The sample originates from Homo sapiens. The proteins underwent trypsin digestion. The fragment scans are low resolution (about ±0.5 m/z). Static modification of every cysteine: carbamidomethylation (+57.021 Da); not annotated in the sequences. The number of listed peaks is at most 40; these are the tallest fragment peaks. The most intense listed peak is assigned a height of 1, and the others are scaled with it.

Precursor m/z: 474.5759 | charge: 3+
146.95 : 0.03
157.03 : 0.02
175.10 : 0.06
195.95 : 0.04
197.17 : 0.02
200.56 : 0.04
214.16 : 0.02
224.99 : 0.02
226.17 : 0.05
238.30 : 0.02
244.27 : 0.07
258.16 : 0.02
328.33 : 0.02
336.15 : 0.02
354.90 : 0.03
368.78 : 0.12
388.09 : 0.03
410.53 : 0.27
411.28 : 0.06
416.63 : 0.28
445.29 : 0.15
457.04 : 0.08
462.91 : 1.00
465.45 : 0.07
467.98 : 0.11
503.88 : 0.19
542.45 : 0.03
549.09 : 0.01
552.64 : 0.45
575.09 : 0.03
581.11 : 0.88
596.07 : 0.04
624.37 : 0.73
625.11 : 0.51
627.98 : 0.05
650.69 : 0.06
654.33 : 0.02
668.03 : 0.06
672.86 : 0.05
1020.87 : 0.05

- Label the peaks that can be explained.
  542.45 → y5
503.88 → y9²⁺
552.64 → y10²⁺ +P
368.78 → y10³⁺
581.11 → y11²⁺ +G
668.03 → y13²⁺ +SS
650.69 → b7
244.27 → b3-H2O
624.37 → y12²⁺ or b13²⁺

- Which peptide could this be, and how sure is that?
  SSSGPPHETAAPKR
ID confidence: 0.99
Not ruled out: -

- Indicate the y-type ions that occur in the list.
  y5, y9, y10, y11 and y13.